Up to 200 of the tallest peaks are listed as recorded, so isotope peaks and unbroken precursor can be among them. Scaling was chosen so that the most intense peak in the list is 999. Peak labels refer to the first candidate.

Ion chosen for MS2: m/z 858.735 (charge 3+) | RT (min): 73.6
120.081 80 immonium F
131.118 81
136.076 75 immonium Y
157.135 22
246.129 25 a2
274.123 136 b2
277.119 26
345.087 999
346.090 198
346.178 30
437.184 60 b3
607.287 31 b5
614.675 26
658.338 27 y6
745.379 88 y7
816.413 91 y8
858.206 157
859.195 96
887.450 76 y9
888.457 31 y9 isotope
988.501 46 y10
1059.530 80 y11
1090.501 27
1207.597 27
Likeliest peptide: LC[Carbamidomethyl]YVALDFEQEM[Oxidation]ATAASSSSLEK[Label:13C(6)15N(2)]
How sure: 90%
Modifications: carbamidomethylation on C2, oxidation on M12 and a heavy SILAC label on K23; Elemental formula: C103[13C]6H172N24[15N]2O41S2; Monoisotopic mass: 2573.1757 Da; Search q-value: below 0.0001; Residues the ladder does not order: L1-C2, V4-A5, L6-M12, S18-K23

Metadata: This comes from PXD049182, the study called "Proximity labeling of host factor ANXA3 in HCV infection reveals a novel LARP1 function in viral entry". SILAC-labeled Huh7.5 cells, biotin labeling, streptavidin pull-down of mixed light/heavy lysates, SDS-PAGE and in-gel trypsin digestion; nanoAcquity C18 60 min gradient, Q Exactive DDA top15 HCD. Recorded for this sample: organism: Homo sapiens; hepatitis C virus; strain: Huh7.5; material: cell lysate streptavidin pull-down; extract: biotinylated proteins, streptavidin enrichment, in-gel trypsin digest. The protease used was trypsin. Recorded with HCD fragmentation (instrument: Q Exactive).